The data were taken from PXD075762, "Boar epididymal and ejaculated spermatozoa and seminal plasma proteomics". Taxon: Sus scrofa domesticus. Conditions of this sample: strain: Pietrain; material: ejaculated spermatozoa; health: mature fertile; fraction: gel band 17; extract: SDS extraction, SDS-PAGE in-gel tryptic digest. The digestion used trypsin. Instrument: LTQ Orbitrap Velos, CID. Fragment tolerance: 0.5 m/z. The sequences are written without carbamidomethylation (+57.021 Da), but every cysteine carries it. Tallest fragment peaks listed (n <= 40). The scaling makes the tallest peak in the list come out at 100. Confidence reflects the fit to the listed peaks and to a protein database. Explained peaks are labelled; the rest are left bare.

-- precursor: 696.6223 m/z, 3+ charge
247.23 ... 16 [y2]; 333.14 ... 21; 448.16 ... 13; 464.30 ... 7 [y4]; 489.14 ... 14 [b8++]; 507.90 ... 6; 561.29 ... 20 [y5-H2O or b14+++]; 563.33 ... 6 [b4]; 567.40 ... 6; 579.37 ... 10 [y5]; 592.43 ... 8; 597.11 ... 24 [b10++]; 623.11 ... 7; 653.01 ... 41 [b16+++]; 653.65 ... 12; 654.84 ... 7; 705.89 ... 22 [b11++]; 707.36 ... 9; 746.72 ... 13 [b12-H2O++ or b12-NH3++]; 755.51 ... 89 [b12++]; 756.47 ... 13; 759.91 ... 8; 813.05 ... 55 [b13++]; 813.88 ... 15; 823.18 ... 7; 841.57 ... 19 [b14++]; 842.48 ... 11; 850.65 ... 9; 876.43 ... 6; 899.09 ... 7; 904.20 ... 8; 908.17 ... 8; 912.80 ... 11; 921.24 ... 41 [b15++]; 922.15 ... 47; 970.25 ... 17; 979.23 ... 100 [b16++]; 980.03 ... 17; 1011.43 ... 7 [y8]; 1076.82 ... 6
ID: HHCQGKDLTDW[+31.9898]VDGCDL (confidence 85%); alternatively none of these (confidence 15%)
Formula: C85H126N26O32S2; Monoisotopic mass: 2086.8473 Da; Share of listed intensity explained: 63%; Measured neutral mass: 2086.845 Da; Residues whose order the peaks leave open: H1-Q4, G5-L8